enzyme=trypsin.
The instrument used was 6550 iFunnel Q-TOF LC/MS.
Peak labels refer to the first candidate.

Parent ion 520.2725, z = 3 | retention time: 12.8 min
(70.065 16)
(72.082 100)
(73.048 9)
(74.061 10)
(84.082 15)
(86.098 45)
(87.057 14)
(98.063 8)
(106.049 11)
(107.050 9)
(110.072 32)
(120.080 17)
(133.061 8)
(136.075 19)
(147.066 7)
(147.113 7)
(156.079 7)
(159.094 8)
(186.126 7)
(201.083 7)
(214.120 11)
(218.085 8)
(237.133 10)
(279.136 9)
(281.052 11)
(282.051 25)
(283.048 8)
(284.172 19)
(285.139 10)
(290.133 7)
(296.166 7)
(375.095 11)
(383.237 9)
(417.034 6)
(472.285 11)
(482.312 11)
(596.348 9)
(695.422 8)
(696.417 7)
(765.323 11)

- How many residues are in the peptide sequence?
  It contains 13 residues.

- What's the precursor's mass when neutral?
  In daltons, 1557.796, from (m/z − 1.00728) × 3.

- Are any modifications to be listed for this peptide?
  No modifications to list.

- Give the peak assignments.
  m/z 147.113: y1 +K
m/z 74.061: y1^2
m/z 284.172: y2 +H
m/z 383.237: y3 +V
m/z 482.312: y4 +V
m/z 695.422: y6 +NV
m/z 285.139: b2 +HF
m/z 765.323: b6
m/z 186.126: internal-VN-28
m/z 214.120: internal-VN
m/z 237.133: internal-VH
m/z 72.082: Imm-V
m/z 84.082: Imm-K-17
m/z 87.057: Imm-N
m/z 110.072: Imm-H
m/z 120.080: Imm-F
m/z 136.075: Imm-Y

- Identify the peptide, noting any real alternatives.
  HFTYTDVNVVVHK
Confidence: 99%

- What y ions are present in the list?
  y1, y2, y3, y4 and y6.

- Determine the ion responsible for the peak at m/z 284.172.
  m/z 284.172 corresponds to y2, i.e. the last 2 residues (HK), charge 1+.